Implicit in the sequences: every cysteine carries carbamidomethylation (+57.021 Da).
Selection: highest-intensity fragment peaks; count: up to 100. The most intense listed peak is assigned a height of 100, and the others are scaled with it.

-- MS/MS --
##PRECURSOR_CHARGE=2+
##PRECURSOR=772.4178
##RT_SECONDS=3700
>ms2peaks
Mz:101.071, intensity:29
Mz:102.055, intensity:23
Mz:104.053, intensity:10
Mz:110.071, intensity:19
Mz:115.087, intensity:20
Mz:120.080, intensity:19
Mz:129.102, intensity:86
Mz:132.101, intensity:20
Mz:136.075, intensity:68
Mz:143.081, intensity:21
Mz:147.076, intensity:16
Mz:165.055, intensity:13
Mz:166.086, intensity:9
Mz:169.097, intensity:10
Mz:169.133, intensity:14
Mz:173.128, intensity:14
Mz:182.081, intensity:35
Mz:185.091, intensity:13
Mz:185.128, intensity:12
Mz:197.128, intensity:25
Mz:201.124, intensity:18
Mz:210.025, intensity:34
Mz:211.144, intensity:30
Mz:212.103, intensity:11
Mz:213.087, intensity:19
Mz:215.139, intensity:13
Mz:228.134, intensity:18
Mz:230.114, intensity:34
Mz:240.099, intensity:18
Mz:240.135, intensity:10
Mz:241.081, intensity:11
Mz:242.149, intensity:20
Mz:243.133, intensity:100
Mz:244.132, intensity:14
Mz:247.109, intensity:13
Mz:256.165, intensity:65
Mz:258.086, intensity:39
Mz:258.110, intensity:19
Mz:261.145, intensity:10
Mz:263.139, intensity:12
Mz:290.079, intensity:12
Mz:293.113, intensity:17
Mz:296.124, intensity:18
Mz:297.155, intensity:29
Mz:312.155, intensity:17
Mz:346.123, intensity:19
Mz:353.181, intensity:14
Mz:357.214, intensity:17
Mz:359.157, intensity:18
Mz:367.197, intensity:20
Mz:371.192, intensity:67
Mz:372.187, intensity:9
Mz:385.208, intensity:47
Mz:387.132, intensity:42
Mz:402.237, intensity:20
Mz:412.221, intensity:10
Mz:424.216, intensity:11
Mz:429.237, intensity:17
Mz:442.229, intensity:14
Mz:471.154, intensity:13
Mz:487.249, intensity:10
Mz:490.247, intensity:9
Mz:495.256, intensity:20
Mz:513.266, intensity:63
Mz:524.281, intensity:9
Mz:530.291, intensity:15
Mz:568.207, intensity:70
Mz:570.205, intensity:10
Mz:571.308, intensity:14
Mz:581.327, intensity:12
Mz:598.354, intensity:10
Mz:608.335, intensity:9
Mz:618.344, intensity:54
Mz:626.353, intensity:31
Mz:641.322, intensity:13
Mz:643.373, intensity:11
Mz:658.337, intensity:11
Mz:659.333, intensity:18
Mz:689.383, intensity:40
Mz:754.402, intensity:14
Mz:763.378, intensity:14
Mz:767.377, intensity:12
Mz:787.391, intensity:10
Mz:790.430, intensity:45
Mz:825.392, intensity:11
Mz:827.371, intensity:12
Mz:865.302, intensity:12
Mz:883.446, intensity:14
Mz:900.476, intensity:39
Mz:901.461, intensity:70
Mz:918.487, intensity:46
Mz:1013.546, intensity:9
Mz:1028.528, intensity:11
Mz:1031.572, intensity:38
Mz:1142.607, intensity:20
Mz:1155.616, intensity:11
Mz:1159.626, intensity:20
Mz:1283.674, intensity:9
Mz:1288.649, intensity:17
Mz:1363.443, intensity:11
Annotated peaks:
* 132.10 = y1 +L
* 261.15 = y2 +E
* 490.25 = y4 +TQ
* 618.34 = y5 +K
* 689.38 = y6 +A
* 790.43 = y7 +T
* 918.49 = y8 +Q
* 1031.57 = y9 +I
* 1159.63 = y10 +Q
* 143.08 = b2 +AA
* 256.17 = b3 +L
* 385.21 = b4 +E
* 513.27 = b5 +Q
* 626.35 = b6 +I
* 754.40 = b7 +Q
* 243.13 = y2-H2O
* 371.19 = y3-H2O
* 900.48 = y8-H2O
* 901.46 = y8-NH3
* 1142.61 = y10-NH3
* 571.31 = y10-H2O^2+
* 367.20 = b4-H2O
* 495.26 = b5-H2O
* 608.34 = b6-H2O
* 115.09 = a2
* 357.21 = a4
* 598.35 = a6
* 185.13 = int(AL)
* 212.10 = int(QT-H2O)
* 230.11 = int(QT)
* 240.10 = int(EQ-H2O)
* 242.15 = int(QI)
* 258.11 = int(EQ)
* 359.16 = int(TQE)
* 402.24 = int(TAKT)
* 442.23 = int(ALEQ)
* 487.25 = int(KTQE)
* 101.07 = Q immonium
* 102.06 = E immonium
Best hit: AALEQIQTAKTQEL
Probability: 99%
Modifications: none; Molecular formula: C66H114N18O24; Calculated mass: 1542.8253 Da; Share of listed intensity explained: 51%; Source protein: GRIP1-associated protein 1 (GRIPAP1, Q4V328); Order not fixed by the main ion series: T11-Q12

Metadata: The sample is from Homo sapiens. The sample: material: prefrontal cortex, sarkosyl-insoluble filament extract; clinical group: FTLD-TDP type C; extract: sarkosyl-insoluble, chymotrypsin digest; fraction: 1. The protease used was chymotrypsin. Note that the data were acquired on Q Exactive Plus with HCD fragmentation.